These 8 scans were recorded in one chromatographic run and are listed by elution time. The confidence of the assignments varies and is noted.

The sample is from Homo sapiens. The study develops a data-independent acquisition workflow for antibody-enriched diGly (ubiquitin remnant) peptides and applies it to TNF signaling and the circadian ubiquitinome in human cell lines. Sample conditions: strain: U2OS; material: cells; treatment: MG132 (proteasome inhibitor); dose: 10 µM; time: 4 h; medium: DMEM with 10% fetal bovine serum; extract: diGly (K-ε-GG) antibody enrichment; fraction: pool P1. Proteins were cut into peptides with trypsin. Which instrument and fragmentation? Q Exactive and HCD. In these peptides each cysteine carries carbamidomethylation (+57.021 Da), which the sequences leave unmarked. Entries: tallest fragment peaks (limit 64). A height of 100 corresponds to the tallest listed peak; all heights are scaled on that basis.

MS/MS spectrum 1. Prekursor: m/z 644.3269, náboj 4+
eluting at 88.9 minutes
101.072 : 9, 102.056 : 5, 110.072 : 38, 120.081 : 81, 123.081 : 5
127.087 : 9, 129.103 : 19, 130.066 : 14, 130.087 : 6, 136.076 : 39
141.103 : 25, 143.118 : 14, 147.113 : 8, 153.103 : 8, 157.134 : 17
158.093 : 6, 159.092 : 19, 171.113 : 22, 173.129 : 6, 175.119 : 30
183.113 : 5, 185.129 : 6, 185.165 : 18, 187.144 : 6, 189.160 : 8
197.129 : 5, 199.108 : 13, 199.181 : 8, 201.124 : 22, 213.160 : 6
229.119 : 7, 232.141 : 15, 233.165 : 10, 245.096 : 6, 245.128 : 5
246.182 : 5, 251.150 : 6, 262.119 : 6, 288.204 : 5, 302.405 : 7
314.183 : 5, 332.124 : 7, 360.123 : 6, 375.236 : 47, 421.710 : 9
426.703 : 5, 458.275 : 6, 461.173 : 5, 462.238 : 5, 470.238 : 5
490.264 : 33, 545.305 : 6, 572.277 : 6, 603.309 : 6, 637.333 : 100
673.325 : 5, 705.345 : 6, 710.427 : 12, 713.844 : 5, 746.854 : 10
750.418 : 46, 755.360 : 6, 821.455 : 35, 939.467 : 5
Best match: TPM(+15.99)DLVLHWQN(+0.98)GTK(+114.04)AIFDSLR as its M+1 isotope (prob. 0.85)
Annotation: 637.333 y5; 120.081 F immonium; 375.236 y3; 750.418 y6; 110.072 H immonium; 821.455 y7; 490.264 y4; 175.119 y1; 171.113 a2; 201.124 internal SL; 159.092 W immonium; 185.165 internal LV-CO; 157.134 internal AI-CO; 199.108 b2; 746.854 b13-H2O++; 101.072 Q immonium; 229.119 internal DL; 360.123 internal PM(+15.99)D; 213.160 internal LV; 572.277 internal PM(+15.99)DLV; 173.129 internal SL-CO; 251.150 internal LH; 185.129 internal AI; 158.093 y1-NH3; 245.096 internal PM(+15.99); 288.204 y2; 673.325 b6; 314.183 internal K(+114.04)A; 461.173 b4; 462.238 b8++; 183.113 internal SL-H2O

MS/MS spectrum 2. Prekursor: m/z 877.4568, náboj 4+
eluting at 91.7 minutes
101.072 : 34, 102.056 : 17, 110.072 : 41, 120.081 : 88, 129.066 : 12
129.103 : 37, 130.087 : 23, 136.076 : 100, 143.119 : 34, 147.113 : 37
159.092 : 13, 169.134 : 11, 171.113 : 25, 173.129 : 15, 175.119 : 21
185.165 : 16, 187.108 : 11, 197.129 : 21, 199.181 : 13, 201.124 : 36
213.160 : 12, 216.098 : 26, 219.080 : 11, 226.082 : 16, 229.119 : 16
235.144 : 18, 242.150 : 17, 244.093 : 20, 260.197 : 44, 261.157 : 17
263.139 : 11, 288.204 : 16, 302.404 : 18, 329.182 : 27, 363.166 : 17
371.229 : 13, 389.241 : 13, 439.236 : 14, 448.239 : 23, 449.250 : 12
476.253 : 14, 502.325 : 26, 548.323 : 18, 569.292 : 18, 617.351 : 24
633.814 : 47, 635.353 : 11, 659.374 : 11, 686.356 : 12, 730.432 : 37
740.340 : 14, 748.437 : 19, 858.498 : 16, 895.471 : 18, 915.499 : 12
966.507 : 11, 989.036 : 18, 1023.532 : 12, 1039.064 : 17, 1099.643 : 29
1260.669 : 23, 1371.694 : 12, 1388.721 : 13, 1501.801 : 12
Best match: TPLHVSIM(+15.99)AGNEYVFSQLLQCK(+114.04)QLDLELK as its M+2 isotope (prob. 0.99)
Annotation: 136.076 Y immonium; 120.081 F immonium; 633.814 b12++; 260.197 y2; 110.072 H immonium; 730.432 y6; 147.113 y1; 129.103 y1-H2O; 201.124 internal SI; 101.072 Q immonium; 329.182 internal SQL; 502.325 y4; 216.098 internal SQ; 171.113 a2; 617.351 y5; 1260.669 y9; 130.087 y1-NH3; 448.239 b8++; 244.093 internal NE; 748.437 b7; 235.144 internal YV-CO; 989.036 y15++; 548.323 b5; 895.471 b8; 569.292 b11++; 242.150 internal QL; 363.166 internal FSQ; 102.056 E immonium; 226.082 internal NE-H2O; 229.119 internal LD; 858.498 y7; 173.129 internal SI-CO; 476.253 internal FSQL; 439.236 b8-H2O++; 389.241 y3; 371.229 y3-H2O; 1388.721 y10; 1501.801 y11; 686.356 y10-NH3++; 129.066 internal AG; 1023.532 b10; 1371.694 y10-NH3; 915.499 y14++; 449.250 b4; 263.139 internal YV; 219.080 internal M(+15.99)A; 187.108 internal VS; 635.353 b6; 966.507 b9

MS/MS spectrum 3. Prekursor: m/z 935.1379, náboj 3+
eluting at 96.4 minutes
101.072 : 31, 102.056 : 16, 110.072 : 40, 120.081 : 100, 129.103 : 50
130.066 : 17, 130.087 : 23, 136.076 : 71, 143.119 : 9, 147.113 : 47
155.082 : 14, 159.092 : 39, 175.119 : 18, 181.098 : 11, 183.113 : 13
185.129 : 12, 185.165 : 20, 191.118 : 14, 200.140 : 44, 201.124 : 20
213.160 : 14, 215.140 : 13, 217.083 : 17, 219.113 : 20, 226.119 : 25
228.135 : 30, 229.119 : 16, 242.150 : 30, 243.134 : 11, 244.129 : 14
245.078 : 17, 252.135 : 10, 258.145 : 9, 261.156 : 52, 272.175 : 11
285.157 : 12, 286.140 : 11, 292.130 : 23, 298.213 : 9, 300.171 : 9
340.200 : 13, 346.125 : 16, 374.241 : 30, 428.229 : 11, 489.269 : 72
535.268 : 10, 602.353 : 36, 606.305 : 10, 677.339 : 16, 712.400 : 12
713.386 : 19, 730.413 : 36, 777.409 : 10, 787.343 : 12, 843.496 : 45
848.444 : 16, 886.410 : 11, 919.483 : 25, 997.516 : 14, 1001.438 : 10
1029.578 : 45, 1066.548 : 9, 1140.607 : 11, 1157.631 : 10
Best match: K(+114.04)PGPPWAAFATDEYQWLQIDLNK as its M+1 isotope (prob. 0.99)
Annotation: 120.081 F immonium; 489.269 y4; 136.076 Y immonium; 261.156 y2; 129.103 y1-H2O; 147.113 y1; 843.496 y7; 1029.578 y8; 200.140 internal LN-CO; 159.092 W immonium; 730.413 y6; 602.353 y5; 101.072 Q immonium; 374.241 y3; 242.150 internal LQ; 228.135 internal LN; 919.483 b8; 292.130 internal YQ; 130.087 y1-NH3; 219.113 internal AF; 201.124 internal ID-CO; 713.386 y6-NH3; 245.078 internal DE; 217.083 internal TD; 848.444 b7; 102.056 E immonium; 677.339 b12++; 229.119 internal ID; 346.125 internal TDE; 191.118 internal AF-CO; 244.129 y2-NH3; 155.082 internal PG; 340.200 b2; 712.400 y6-H2O; 272.175 internal WL-CO; 428.229 internal QWL; 1140.607 y9-NH3; 535.268 internal PGPPW; 777.409 b6; 606.305 internal PGPPWA; 1157.631 y9; 252.135 internal PGP; 1066.548 b9; 300.171 internal WL

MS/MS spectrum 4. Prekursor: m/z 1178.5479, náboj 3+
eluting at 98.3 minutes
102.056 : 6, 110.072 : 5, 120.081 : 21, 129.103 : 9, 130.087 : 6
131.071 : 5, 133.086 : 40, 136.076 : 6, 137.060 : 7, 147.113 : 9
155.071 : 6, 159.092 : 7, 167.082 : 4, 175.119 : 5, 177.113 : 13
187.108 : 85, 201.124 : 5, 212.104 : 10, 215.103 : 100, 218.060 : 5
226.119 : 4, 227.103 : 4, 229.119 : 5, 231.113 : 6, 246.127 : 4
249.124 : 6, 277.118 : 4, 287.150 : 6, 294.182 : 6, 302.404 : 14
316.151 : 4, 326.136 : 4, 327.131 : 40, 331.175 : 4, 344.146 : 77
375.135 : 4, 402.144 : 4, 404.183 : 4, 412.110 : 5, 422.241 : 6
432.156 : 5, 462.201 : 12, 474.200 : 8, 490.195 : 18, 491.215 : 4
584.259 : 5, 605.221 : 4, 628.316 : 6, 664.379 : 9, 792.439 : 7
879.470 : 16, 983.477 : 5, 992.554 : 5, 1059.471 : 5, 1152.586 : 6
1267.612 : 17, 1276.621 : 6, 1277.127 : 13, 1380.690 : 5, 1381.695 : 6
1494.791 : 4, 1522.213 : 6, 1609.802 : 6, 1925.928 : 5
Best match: DVEFPNDYPSGCLLGCVDLIDCLSQK(+114.04)QFK as its M+2 isotope (prob. 0.85); or DVEFPN(+0.98)DYPSGCLLGCVDLIDCLSQK(+114.04)QFK as its M+1 isotope (prob. 0.10)
Deamidation and a 13C precursor both add about 1 Da.
Annotation (first sequence): 215.103 b2; 187.108 a2; 344.146 b3; 327.131 internal PND; 120.081 F immonium; 490.195 internal PNDY; 1267.612 y9; 879.470 y6; 1277.127 y21++ isotope; 212.104 internal PN; 664.379 y4; 147.113 y1; 129.103 y1-H2O; 474.200 internal FPND; 792.439 y5; 249.124 internal EF-CO; 628.316 internal PSGCLL; 136.076 Y immonium; 1152.586 y8; 102.056 E immonium; 422.241 y3; 130.087 y1-NH3; 294.182 y2; 1276.621 y21++; 1381.695 y10 isotope; 1380.690 y10; 218.060 internal GC; 432.156 internal GCVD; 992.554 y7; 201.124 internal LS; 229.119 internal VE; 316.151 a3; 402.144 internal PSGC; 277.118 internal EF; 326.136 b3-H2O; 491.215 b4; 375.135 internal CVD

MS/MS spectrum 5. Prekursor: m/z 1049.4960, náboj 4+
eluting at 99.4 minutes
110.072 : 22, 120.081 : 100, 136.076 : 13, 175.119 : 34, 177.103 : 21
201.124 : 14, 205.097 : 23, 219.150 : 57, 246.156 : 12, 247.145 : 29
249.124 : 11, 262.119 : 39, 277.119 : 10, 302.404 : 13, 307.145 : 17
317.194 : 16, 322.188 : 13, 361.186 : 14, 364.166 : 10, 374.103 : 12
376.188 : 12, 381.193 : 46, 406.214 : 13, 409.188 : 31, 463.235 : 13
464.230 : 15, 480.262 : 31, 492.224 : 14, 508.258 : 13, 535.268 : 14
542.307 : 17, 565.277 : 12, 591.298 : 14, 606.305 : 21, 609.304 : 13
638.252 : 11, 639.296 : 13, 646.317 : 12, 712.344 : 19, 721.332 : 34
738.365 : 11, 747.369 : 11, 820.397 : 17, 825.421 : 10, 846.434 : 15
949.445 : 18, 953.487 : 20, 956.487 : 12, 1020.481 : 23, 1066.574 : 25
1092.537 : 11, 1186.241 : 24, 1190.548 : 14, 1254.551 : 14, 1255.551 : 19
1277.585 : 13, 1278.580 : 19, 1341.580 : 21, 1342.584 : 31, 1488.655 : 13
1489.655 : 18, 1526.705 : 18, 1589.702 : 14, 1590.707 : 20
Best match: VFEM(+15.99)DPK(+114.04)SLTGHEFFDFSSGSSHAENILQIFNEFR as its M+2 isotope (prob. 0.80); or VFEM(+15.99)DPK(+114.04)SLTGHEFFDFSSGSSHAEN(+0.98)ILQIFNEFR as its M+1 isotope (prob. 0.10)
Deamidation and a 13C precursor both add about 1 Da.
Annotation (first sequence): 120.081 F immonium; 219.150 a2; 175.119 y1; 247.145 b2; 1066.574 y8; 110.072 H immonium; 1341.580 b23-H2O++; 953.487 y7; 712.344 y5; 322.188 y2; 376.188 b3; 565.277 y4; 638.252 b5; 825.421 y6

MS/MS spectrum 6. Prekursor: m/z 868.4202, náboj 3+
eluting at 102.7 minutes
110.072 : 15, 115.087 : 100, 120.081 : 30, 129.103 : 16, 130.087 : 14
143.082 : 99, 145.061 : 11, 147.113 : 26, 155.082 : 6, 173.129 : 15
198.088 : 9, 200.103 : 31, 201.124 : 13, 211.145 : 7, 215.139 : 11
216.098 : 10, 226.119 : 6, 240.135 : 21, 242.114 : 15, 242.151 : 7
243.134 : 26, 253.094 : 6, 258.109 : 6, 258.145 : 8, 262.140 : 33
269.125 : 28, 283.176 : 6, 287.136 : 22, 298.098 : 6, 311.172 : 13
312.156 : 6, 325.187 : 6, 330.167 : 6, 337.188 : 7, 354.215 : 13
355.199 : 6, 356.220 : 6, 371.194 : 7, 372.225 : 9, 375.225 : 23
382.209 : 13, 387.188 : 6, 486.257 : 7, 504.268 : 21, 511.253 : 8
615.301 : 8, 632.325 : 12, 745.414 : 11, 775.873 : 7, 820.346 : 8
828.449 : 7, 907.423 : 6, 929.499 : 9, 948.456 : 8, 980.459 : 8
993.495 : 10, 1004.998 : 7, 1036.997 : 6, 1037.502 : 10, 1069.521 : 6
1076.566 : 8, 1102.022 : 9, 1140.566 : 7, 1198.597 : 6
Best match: AAGSLELFFDHCLFTM(+15.99)LQELDK as its M+2 isotope (prob. 0.99)
Annotation: 115.087 a2; 143.082 b2; 262.140 y2; 200.103 b3; 120.081 F immonium; 269.125 b4-H2O; 147.113 y1; 243.134 internal LE; 375.225 y3; 287.136 b4; 504.268 y4; 240.135 internal GSL-H2O; 129.103 y1-H2O; 173.129 internal SL-CO; 110.072 H immonium; 130.087 y1-NH3; 201.124 internal SL; 382.209 b5-H2O; 632.325 y5; 145.061 internal GS; 745.414 y6; 215.139 internal LE-CO; 216.098 internal AGS; 993.495 y8; 1037.502 y16++ isotope; 198.088 internal AGS-H2O; 929.499 y8-CH4SO; 980.459 y15++; 1076.566 y9-CH4SO; 948.456 y15-CH4SO++; 615.301 y5-NH3; 258.145 internal GSL; 511.253 b6-H2O; 775.873 y12++; 828.449 y7-CH4SO; 1140.566 y9; 371.194 internal LQE; 242.151 internal LQ; 1004.998 y16-CH4SO++; 486.257 y4-H2O; 253.094 internal DH; 1036.997 y16++; 356.220 internal LEL; 258.109 internal QE; 312.156 internal SLE-H2O; 387.188 internal GSLE; 298.098 internal HC; 330.167 internal SLE

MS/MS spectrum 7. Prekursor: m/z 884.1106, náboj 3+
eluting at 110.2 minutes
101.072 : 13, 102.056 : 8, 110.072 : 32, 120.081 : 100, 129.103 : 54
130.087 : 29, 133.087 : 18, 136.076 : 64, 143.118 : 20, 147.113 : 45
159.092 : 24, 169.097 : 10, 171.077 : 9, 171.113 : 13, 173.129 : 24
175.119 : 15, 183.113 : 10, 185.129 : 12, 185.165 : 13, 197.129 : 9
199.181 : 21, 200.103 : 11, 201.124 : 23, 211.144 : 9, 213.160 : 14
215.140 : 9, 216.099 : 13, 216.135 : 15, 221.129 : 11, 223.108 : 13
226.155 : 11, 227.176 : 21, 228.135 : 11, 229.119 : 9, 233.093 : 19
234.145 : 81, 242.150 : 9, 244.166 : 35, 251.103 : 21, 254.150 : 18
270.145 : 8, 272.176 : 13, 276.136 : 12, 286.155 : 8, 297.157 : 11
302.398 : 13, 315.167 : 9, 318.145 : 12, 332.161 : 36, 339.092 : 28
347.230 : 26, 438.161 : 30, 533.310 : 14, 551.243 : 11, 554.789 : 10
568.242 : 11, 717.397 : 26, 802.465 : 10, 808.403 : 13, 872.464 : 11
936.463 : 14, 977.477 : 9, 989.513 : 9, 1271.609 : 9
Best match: YSVW(+31.99)IGGSILASLSTFQQM(+15.99)WISK (prob. 0.40)
Annotation: 120.081 F immonium; 234.145 y2; 136.076 Y immonium; 129.103 y1-H2O; 147.113 y1; 332.161 b3-H2O; 130.087 y1-NH3; 347.230 y3; 159.092 W immonium; 173.129 internal SI-CO; 201.124 internal SI; 199.181 internal IL-CO; 227.176 internal IL; 251.103 b2; 143.118 internal IG-CO; 233.093 b2-H2O; 216.135 y2-H2O; 936.463 y7; 533.310 y4; 808.403 y6; 101.072 Q immonium; 171.113 internal IG; 223.108 a2; 276.136 internal FQ; 185.129 internal LA; 318.145 internal VW(+31.99); 568.242 b4; 228.135 internal IGG; 872.464 y7-CH4SO; 183.113 internal SI-H2O; 315.167 internal IGGS; 1271.609 y10; 977.477 b9-H2O

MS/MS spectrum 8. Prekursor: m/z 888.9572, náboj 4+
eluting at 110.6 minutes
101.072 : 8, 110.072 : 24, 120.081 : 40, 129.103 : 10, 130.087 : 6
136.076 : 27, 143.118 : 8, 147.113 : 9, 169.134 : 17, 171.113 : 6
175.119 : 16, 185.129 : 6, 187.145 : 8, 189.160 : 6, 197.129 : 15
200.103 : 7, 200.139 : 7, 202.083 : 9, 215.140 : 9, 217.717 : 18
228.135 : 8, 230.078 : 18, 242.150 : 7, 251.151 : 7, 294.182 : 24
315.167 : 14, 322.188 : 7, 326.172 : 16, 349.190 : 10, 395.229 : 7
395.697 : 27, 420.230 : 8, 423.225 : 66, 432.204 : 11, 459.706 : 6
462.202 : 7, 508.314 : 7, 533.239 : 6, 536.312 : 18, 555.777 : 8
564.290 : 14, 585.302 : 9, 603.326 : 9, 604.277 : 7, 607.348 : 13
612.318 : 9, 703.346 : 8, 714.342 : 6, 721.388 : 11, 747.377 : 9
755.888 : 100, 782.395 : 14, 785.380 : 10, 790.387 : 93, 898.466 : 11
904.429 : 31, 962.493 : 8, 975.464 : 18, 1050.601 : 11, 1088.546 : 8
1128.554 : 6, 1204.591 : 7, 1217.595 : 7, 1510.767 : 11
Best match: N(+0.98)NLK(+114.04)EAIETIVAAM(+15.99)SNLVPPVELANPENQFR (prob. 0.50); or NN(+0.98)LK(+114.04)EAIETIVAAM(+15.99)SNLVPPVELANPENQFR (prob. 0.40)
Annotation (first sequence): 755.888 y13++; 790.387 y6; 423.225 internal PPVE; 120.081 F immonium; 904.429 y7; 395.697 y6++; 294.182 internal VPP; 975.464 y8; 230.078 b2; 536.312 internal PPVEL; 169.134 internal VP-CO; 175.119 y1; 326.172 internal PVE; 197.129 internal VP; 564.290 y4; 315.167 a3; 607.348 internal PPVELA; 898.466 b7; 1510.767 y13; 785.380 b6; 202.083 a2; 612.318 b10-H2O++; 747.377 y13-NH3++; 215.140 internal TI; 585.302 b4; 228.135 internal NL; 1088.546 y9; 143.118 internal VA-CO; 962.493 y17++; 187.145 internal TI-CO; 555.777 b9-H2O++; 101.072 Q immonium; 200.139 internal NL-CO; 1217.595 y10; 242.150 internal VAA; 462.202 internal M(+15.99)SNL; 322.188 y2; 185.129 internal AI; 1128.554 b9; 714.342 b5; 171.113 internal VA